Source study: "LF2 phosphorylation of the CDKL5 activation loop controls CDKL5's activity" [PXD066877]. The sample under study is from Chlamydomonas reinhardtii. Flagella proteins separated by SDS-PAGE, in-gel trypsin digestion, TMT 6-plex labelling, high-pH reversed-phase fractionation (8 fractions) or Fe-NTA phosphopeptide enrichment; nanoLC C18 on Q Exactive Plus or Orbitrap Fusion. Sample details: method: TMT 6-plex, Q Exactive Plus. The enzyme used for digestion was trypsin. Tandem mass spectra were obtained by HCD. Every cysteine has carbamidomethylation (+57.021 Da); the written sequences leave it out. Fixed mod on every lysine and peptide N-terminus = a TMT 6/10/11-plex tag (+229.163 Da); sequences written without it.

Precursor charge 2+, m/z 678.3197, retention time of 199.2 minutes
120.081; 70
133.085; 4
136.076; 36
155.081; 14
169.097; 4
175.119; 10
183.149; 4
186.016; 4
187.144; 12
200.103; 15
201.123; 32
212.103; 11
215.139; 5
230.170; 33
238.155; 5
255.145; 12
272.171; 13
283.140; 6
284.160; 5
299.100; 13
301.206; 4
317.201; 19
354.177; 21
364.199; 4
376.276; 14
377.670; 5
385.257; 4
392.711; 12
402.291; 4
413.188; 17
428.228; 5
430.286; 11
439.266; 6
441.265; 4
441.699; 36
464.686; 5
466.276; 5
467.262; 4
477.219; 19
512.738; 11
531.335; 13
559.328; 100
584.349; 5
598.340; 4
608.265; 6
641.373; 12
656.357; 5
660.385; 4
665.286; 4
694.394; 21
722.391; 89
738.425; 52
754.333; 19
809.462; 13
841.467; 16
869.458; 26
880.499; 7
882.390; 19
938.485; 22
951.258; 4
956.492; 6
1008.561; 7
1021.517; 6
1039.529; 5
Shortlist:
- SLEYFSTLS[+79.9663] (0.85)
- SLEYFST[+79.9663]LS (0.10)
Too few site-determining ions to place the modification firmly.
Modified residues: phosphorylation on S9
Chemical formula: C56[13C]4H92N10[15N]O22P
Share of listed intensity explained: 55%
Backbone bonds with an ion: 8 of 8
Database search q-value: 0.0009
Source protein: Peroxiredoxin (CHLRE_02g114600v5, A8I2V3)
Species: Chlamydomonas reinhardtii
Neutral mass: 1354.625 Da
Interpreted peaks under the best match:
120.081; 70 (imm F)
133.085; 4 (n/a)
136.076; 36 (imm Y)
155.081; 14 (n/a)
169.097; 4 (n/a)
175.119; 10 (n/a)
183.149; 4 (n/a)
186.016; 4 (y1)
187.144; 12 (int(TL-CO))
200.103; 15 (n/a)
201.123; 32 (y2-H3PO4)
212.103; 11 (n/a)
215.139; 5 (int(TL))
230.170; 33 (cleaved tag)
238.155; 5 (n/a)
255.145; 12 (n/a)
272.171; 13 (n/a)
283.140; 6 (n/a)
284.160; 5 (n/a)
299.100; 13 (y2)
301.206; 4 (n/a)
317.201; 19 (b1)
354.177; 21 (n/a)
364.199; 4 (n/a)
376.276; 14 (n/a)
377.670; 5 (n/a)
385.257; 4 (n/a)
392.711; 12 (n/a)
402.291; 4 (a2)
413.188; 17 (n/a)
428.228; 5 (n/a)
430.286; 11 (b2)
439.266; 6 (n/a)
441.265; 4 (n/a)
441.699; 36 (n/a)
464.686; 5 (n/a)
466.276; 5 (n/a)
467.262; 4 (n/a)
477.219; 19 (n/a)
512.738; 11 (n/a)
531.335; 13 (a3)
559.328; 100 (b3)
584.349; 5 (n/a)
598.340; 4 (n/a)
608.265; 6 (n/a)
641.373; 12 (n/a)
656.357; 5 (n/a)
660.385; 4 (n/a)
665.286; 4 (n/a)
694.394; 21 (a4)
722.391; 89 (b4)
738.425; 52 (n/a)
754.333; 19 (n/a)
809.462; 13 (n/a)
841.467; 16 (a5)
869.458; 26 (b5)
880.499; 7 (n/a)
882.390; 19 (n/a)
938.485; 22 (b6-H2O)
951.258; 4 (n/a)
956.492; 6 (b6)
1008.561; 7 (n/a)
1021.517; 6 (n/a)
1039.529; 5 (b7-H2O)